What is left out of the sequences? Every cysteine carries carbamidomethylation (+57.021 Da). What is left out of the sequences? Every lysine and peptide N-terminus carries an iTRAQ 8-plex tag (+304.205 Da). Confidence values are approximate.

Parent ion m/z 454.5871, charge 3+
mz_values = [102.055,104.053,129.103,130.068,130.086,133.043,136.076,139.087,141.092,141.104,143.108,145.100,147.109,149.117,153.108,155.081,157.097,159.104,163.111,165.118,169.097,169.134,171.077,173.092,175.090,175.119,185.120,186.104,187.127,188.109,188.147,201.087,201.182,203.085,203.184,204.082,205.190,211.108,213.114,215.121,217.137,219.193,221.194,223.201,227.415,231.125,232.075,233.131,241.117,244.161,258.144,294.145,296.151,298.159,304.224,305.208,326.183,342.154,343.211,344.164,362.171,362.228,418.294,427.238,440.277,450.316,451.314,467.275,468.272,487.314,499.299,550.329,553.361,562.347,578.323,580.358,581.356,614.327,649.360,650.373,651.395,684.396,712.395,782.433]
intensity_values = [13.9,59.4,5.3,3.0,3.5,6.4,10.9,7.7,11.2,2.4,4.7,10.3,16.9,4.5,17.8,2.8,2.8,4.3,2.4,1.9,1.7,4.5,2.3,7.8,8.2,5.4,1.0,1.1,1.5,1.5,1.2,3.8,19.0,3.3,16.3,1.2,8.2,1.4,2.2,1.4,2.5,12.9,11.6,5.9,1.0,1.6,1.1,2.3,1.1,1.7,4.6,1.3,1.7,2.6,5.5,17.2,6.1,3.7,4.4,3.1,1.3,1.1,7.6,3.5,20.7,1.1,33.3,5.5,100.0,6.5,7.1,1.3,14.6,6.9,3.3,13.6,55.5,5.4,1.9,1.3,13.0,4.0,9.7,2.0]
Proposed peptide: ICAVDGVPAR, 90%
Modified residues: only the fixed ones
Molecular formula: C51[13C]7H100N17[15N]O17S
Theoretical neutral mass: 1360.7440 Da
Matched intensity: 7%
Cleavages seen: 7 of 9
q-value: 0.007
Source protein: RAS related (RRAS, A0A8C2RT55)
Stretches of unproven order: G6-V7, P8-A9
Explained peaks: C(cam) immonium at 133.043, y1 at 175.119, y3-NH3 at 326.183, y3 at 343.211, b1 at 418.294, y5 at 499.299, a2 at 550.329, b2 at 578.323, y6 at 614.327, b3 at 649.360

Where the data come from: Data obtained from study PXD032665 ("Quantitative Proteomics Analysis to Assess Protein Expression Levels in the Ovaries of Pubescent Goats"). Organism(s): Capra hircus. The sample: strain: Anhui white goat; material: ovary; itraq mix: prepubertal and pubertal ovaries. Digestion: trypsin. MS instrument: Q Exactive HF.